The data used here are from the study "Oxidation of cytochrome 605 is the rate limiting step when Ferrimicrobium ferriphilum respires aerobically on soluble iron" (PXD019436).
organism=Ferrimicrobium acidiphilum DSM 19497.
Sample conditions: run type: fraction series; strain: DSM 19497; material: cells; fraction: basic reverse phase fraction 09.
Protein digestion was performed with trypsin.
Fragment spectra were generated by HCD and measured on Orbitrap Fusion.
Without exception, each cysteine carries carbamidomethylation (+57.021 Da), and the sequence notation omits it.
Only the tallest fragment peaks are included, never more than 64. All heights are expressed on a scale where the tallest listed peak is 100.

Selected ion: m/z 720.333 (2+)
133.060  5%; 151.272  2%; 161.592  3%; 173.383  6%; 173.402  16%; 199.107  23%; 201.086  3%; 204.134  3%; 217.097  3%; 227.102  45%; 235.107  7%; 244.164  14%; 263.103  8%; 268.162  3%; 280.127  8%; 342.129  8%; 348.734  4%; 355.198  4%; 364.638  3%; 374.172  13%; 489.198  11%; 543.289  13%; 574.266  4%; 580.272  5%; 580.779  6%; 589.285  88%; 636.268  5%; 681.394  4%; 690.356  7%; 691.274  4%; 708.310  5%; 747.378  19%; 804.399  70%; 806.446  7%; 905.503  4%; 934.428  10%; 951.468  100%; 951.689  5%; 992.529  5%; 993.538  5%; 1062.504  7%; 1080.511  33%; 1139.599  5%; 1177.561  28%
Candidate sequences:
  FDPEFGGFGNQPK (confident, 99%)
Mods: none; Chemical formula: C67H90N16O20; Share of listed intensity explained: 80%; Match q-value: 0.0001; Protein: Spermatogenesis-associated protein 20-like TRX domain-containing protein (FEAC_24480, A0A0D8FU97); Protein positions: 201-213; Measured neutral mass: 1438.651 Da
Peaks accounted for:
internal PE-CO	199.107
internal PE	227.102
a2	235.107
y2	244.164
b2	263.103
internal DPE	342.129
y3-NH3	355.198
internal PEF	374.172
b4	489.198
y5	543.289
y11^2+	589.285
b5	636.268
y6	690.356
y7	747.378
y8	804.399
y9	951.468
y10-H2O	1062.504
y10	1080.511
y11	1177.561